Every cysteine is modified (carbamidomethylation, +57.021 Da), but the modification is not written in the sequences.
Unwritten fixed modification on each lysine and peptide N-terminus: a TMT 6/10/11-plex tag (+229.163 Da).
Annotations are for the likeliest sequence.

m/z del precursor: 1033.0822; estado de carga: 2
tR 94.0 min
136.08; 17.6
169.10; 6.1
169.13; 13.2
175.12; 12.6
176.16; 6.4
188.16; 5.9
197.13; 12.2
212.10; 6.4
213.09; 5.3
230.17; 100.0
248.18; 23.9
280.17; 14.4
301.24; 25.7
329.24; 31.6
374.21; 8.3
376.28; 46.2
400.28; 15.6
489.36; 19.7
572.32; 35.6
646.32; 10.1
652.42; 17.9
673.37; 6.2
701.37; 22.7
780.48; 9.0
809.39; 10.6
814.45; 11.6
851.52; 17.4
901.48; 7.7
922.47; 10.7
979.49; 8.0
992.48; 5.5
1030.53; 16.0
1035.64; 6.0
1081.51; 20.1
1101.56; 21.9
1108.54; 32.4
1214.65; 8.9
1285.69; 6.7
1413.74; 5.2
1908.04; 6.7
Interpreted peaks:
376.28 → y1 +K
489.36 → y2 +L
652.42 → y3 +Y
780.48 → y4 +Q
851.52 → y5 +A
1035.64 → y7 +AI
329.24 → b1 +V
400.28 → b2 +A
572.32 → b4 +GD
701.37 → b5 +E
814.45 → b6 +L
901.48 → b7 +S
1030.53 → b8 +E
1101.56 → b9 +A
1214.65 → b10 +I
1285.69 → b11 +A
1413.74 → b12 +Q
301.24 → a1
673.37 → a5
136.08 → immonium Y
230.17 → intact tag
Leading candidate: VAGDELSEAIAQYLK
Conf.: 0.99
Chemical formula: C87[13C]8H155N19[15N]2O29; Calculated mass: 2064.1509 Da; Precursor error: -0.5 ppm; Bond coverage: 13 of 14

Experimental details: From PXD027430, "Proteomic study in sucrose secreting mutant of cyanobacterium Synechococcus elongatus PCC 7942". The biological material was derived from Synechococcus elongatus PCC 7942 = FACHB-805. Experimental condition: strain: PCC 7942. Protease used: trypsin. Instrument = Q Exactive HF.